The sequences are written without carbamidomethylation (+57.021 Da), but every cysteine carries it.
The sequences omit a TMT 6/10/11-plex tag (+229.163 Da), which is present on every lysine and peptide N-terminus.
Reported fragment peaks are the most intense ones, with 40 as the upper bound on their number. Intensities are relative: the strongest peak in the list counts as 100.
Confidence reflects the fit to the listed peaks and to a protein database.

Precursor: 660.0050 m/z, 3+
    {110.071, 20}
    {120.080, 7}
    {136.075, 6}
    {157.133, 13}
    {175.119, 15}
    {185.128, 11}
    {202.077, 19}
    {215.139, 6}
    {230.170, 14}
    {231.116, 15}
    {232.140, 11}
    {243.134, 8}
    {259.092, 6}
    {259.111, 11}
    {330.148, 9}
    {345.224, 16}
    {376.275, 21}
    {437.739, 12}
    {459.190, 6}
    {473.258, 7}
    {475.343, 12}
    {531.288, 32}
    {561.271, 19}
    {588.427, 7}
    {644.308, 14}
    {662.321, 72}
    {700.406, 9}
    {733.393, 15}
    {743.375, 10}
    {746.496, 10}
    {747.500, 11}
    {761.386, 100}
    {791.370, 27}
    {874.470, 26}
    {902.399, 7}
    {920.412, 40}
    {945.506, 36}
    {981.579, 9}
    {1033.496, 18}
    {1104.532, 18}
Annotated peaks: y1 = 175.119, y2 = 232.140, y3 = 345.224, y5 = 531.288, y7 = 791.370, y8 = 920.412, y9 = 1033.496, y10 = 1104.532, b3 = 561.271, b4 = 662.321, b5 = 761.386, b6 = 874.470, b7 = 945.506, y8-18 = 902.399, b4-18 = 644.308, b5-18 = 743.375, a5 = 733.393, IA-28 internal = 157.133, IA internal = 185.128, IE-28 internal = 215.139, IE internal = 243.134, EE internal = 259.092, tag ion = 230.170
Potential peptides:
1. DTDTVIAIEEMGEIGR | 0.98
PTMs: only the fixed ones
Theoretical neutral mass: 1976.9928 Da
Error: +0.2 ppm
Backbone bonds with an ion: 11 of 15
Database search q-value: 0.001
Order taken from the database: D1-D3, E10-M11, G12-E13

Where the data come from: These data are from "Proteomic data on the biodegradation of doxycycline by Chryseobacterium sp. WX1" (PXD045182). Sample source (organism): Chryseobacterium sp. P567. Protein digestion was performed with trypsin. Fragmentation by HCD; spectra measured on Orbitrap Exploris 480.